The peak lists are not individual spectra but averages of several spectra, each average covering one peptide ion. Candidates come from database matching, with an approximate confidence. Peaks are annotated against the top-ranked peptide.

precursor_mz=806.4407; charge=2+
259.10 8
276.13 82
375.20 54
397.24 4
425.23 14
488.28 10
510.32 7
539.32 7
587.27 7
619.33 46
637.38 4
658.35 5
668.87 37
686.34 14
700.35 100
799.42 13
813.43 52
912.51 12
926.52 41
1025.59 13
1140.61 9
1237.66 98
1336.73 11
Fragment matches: 488.28 [y4]; 700.35 [y6 +PD]; 813.43 [y7 +L]; 926.52 [y8 +L]; 1025.59 [y9 +V]; 1140.61 [y10 +D]; 619.33 [y11++ +P]; 1336.73 [y12 +V]; 668.87 [y12++]; 276.13 [b2 +FQ]; 375.20 [b3 +V]; 587.27 [b5 +PD]; 686.34 [b6 +V]; 799.42 [b7 +L]; 912.51 [b8 +L]; 1237.66 [b11 +PDL]; 259.10 [b2-NH3]; 658.35 [a6]; 425.23 [internal-PDVL]
Assignment: FQVPDVLLPDLEAR - 0.99
Modified residues: none
Calculated mass: 1610.8668 Da
Intensity explained: 96%
Bonds covered: 9 of 13
Order not fixed by the main ion series: F1-Q2, P9-D10, E12-R14

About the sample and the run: Organism of origin: Zea mays. The spectra were recorded with CID fragmentation.